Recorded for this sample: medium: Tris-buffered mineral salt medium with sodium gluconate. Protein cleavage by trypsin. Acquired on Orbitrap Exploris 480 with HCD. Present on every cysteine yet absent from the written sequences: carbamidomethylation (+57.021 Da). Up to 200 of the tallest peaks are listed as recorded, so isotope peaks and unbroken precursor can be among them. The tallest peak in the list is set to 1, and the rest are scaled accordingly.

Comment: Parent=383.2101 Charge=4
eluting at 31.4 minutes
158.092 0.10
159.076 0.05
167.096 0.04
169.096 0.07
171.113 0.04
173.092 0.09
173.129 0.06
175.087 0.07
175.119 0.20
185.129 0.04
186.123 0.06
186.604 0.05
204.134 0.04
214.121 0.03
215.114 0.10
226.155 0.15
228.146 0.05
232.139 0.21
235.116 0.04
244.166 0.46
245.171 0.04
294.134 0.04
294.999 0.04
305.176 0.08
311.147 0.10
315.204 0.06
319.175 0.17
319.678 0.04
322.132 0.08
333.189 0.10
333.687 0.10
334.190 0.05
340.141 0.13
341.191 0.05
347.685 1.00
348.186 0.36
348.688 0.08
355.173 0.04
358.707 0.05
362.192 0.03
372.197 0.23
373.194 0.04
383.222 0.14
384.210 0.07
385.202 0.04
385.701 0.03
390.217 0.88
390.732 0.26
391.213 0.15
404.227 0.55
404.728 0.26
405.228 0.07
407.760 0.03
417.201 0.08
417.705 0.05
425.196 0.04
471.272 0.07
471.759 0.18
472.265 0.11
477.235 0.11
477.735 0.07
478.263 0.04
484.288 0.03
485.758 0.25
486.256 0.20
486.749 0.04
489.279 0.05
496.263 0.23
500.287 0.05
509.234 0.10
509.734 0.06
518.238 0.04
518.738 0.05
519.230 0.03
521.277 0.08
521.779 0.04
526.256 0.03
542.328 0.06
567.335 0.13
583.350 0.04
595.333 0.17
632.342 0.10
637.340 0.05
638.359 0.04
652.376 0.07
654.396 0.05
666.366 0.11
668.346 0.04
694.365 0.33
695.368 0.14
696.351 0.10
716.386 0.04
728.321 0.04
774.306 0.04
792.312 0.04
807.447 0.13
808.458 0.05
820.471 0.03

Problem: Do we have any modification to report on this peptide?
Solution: Nope.

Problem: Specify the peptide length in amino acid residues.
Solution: Number of residues: 14.

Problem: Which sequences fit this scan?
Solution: LRTEHGIYAVGTGR 99%

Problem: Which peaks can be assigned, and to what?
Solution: 158.092 -> y1-17; 159.076 -> internal GT; 167.096 -> y3(2+); 171.113 -> internal GI; 175.119 -> y1; 186.123 -> b3(2+); 186.604 -> y4-18(2+); 215.114 -> y2-17; 232.139 -> y2; 319.175 -> b5(2+); 319.678 -> b5(2+) 13C; 333.189 -> y3; 334.190 -> y3 13C; 347.685 -> b6(2+); 348.186 -> b6(2+) 13C; 348.688 -> b6(2+) 13C2; 362.192 -> y7(2+); 372.197 -> y4-18; 404.227 -> b7(2+); 404.728 -> b7(2+) 13C; 405.228 -> b7(2+) 13C2; 471.272 -> y5-18; 485.758 -> b8(2+); 486.256 -> b8(2+) 13C; 489.279 -> y5; 500.287 -> b4; 521.277 -> b9(2+); 521.779 -> b9(2+) 13C; 637.340 -> b5; 666.366 -> a6; 694.365 -> b6; 695.368 -> b6 13C; 807.447 -> b7

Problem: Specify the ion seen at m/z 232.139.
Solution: You are looking at y2 at m/z 232.139, which corresponds to the last 2 residues (GR), charge 1+.

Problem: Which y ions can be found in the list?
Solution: y1, y2, y3, y5 and y7.

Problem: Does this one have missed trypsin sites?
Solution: Count: 1. Location: after R2.

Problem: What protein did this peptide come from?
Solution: Aminotransferase (tyrB, Q1LPM2), residues 363 to 376.